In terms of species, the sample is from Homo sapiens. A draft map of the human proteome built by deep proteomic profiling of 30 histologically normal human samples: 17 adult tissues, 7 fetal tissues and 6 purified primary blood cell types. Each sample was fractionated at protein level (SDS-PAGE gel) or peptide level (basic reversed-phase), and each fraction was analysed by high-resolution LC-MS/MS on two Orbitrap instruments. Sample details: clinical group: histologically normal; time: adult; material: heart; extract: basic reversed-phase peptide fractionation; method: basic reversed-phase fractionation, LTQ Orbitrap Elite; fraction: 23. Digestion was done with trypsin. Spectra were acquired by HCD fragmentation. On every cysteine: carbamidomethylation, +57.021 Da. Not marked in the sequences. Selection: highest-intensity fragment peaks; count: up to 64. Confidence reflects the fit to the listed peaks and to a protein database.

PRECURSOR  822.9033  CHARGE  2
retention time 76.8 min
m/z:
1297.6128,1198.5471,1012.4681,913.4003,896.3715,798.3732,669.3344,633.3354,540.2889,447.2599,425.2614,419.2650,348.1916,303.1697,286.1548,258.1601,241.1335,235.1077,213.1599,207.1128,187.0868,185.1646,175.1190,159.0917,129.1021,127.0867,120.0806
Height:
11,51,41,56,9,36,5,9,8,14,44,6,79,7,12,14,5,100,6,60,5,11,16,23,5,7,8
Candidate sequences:
1) SFLVWVN[Deamidated]EEDHLR [secure]
Molecular formula: C75H109N19O23
Backbone bonds with an ion: 10 of 12
Source protein: Creatine kinase M-type (CKM, P06732)
Position in protein: 224-236
Precursor neutral mass: 1643.792 Da
Residues whose order the peaks leave open: S1-F2, H11-L12
Peak annotations:
235.1077	b2
348.1916	b3
207.1128	a2
913.4003	y7
1198.5471	y9
425.2614	y3
1012.4681	y8
798.3732	y6
159.0917	immonium W
175.1190	y1
258.1601	internal VW-CO
447.2599	b4
286.1548	internal VW
1297.6128	y10
185.1646	internal LV-CO
633.3354	b5
896.3715	y7-NH3
120.0806	immonium F
540.2889	y4
419.2650	a4
213.1599	internal LV
669.3344	y5